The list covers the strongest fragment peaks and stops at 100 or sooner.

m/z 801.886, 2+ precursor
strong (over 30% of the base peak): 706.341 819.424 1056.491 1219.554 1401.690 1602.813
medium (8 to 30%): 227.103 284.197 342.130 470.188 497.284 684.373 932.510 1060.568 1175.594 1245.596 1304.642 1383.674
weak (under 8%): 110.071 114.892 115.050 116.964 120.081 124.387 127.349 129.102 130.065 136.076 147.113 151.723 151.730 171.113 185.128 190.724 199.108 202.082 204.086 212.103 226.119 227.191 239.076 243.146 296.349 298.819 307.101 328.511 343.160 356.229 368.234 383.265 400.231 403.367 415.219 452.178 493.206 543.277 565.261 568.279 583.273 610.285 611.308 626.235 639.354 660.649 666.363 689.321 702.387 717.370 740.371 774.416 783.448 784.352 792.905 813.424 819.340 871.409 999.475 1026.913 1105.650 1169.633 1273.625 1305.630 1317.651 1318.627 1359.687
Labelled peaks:
185.13 y(1) +R(+10.01)
415.22 y(3) +TE
543.28 y(4) +Q
706.34 y(5) +Y
819.42 y(6) +L
932.51 y(7) +I
1060.57 y(8) +Q
1175.59 y(9) +D
1304.64 y(10) +E
1401.69 y(11) +P
202.08 b(2) +SN
784.35 b(7)
1383.67 y(11)-H2O
199.11 int PE-CO
212.10 int NP
227.10 int PE
342.13 int PED
470.19 int PEDQ
583.27 int PEDQI
136.08 Imm-Y
1305.63 y(10) isotope
Proposed sequence: SNPEDQILYQTER(+10.01)
Conf.: very strong
Close rivals: none close
Mods: a heavy SILAC label on R13
Molecular formula: C61[13C]6H105N15[15N]4O26
Bonds covered: 10 of 12
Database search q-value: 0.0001
Taxon: Homo sapiens
Neutral mass: 1601.757 Da
Stretches of unproven order: S1-N2, T11-E12

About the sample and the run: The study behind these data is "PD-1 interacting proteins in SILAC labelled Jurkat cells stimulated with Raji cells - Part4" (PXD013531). The sample originates from Homo sapiens. Conditions of this sample: strain: Jurkat T cells with heavy-labelled Raji B cells; material: PD-1-OST affinity-purified complexes from cell lysate; extract: Strep-Tactin affinity purification. The proteins were cleaved with trypsin. Instrument of acquisition: Orbitrap Fusion Lumos. Multiply charged fragments may be listed at their singly charged m/z, since the data were charge-deconvoluted.